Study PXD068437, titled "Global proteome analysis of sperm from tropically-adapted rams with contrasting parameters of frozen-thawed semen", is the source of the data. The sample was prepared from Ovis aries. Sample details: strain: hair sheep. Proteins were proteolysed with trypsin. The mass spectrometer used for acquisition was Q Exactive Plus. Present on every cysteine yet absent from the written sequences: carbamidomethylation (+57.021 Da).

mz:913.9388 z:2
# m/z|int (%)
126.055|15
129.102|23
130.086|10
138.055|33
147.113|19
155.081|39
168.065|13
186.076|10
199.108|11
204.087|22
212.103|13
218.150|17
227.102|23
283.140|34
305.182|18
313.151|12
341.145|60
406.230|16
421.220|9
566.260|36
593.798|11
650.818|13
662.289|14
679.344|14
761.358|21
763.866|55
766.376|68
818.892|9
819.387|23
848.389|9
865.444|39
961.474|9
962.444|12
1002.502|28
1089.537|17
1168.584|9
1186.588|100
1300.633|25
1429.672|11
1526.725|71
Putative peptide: ATQPENPSHVSICTSAK 0.99
PTMs: only the fixed ones
Calculated mass: 1825.8629 Da
Error: +0.1 ppm
Matched intensity: 84%
Order taken from the database: A1-Q3
Fragment assignments: 129.10: y1-H2O, 130.09: y1-NH3, 147.11: y1, 155.08: b2-H2O, 199.11: internal PE-CO, 212.10: internal NP, 218.15: y2, 227.10: internal PE, 283.14: b3-H2O, 305.18: y3, 341.15: internal PEN, 406.23: y4, 421.22: internal PSHV, 566.26: y5, 593.80: y11^2, 650.82: y12^2, 662.29: internal PENPSH, 679.34: y6, 763.87: y14^2, 766.38: y7, 818.89: y15-H2O^2, 819.39: y15-NH3^2, 865.44: y8, 1002.50: y9, 1089.54: y10, 1168.58: y11-H2O, 1186.59: y11, 1300.63: y12, 1429.67: y13, 1526.73: y14